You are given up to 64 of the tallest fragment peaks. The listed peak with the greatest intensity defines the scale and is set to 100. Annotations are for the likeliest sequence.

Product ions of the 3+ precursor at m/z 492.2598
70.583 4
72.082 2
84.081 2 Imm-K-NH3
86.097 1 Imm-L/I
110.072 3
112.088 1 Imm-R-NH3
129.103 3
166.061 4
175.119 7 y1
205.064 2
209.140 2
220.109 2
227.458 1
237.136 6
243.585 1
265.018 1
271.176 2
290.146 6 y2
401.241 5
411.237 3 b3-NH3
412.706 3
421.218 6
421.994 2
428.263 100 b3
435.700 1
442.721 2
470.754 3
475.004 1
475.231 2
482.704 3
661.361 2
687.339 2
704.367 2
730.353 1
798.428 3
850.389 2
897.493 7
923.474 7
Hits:
1. KWLAATSTAGTPDR - low, 60%
2. something unlisted - low, 40%

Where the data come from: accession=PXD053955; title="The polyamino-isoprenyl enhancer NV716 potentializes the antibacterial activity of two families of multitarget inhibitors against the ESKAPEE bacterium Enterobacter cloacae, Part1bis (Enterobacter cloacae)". Sampled organism(s): Enterobacter cloacae. The sample: strain: ATCC 23355; material: cell lysate; extract: streptavidin enrichment of click-labelled proteins. The peptides result from digestion with trypsin. Which instrument? Q Exactive Plus. Fragment peaks have been charge-reduced to 1+ wherever their charge could be determined.